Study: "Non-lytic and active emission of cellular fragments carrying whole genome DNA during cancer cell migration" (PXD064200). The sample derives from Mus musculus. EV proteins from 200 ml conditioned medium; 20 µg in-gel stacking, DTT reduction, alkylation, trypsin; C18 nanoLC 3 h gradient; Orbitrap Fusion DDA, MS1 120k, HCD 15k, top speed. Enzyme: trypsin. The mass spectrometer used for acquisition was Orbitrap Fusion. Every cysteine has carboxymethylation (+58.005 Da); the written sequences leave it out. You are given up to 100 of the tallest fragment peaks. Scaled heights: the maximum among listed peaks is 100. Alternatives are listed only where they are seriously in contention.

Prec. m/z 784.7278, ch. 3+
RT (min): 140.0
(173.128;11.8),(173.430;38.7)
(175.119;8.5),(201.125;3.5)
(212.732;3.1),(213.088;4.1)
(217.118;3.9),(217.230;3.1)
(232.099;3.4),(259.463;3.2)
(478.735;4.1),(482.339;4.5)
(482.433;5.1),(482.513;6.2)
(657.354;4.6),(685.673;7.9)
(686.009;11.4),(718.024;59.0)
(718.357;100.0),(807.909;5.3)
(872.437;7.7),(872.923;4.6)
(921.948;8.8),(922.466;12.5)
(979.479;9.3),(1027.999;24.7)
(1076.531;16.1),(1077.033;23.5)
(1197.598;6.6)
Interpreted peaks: 175.119 is y1 | 1197.598 is y9 | 807.909 is y12++ | 872.437 is y13++ | 979.479 is y15++ | 1027.999 is y16++ | 685.673 is y16+++ | 1076.531 is y17++ | 718.024 is y17+++ | 201.125 is b2 | 173.128 is a2 | 686.009 is y16+++ 13C | 718.357 is y17+++ 13C | 1077.033 is y17++ 13C
Possible sequences:
1. SLPPDVEFNRPFLCILYDR	highly likely
Chemical formula: C108H162N26O31S; Monoisotopic mass: 2351.1620 Da; Precursor error: -0.2 ppm; Intensity explained: 73%; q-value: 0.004; Protein: Alpha-1-antiproteinase (SERPINA1, P34955); Protein positions: 381-399; Species: Bos taurus; Neutral mass: 2351.162 Da; Termini: one end was not made by the enzyme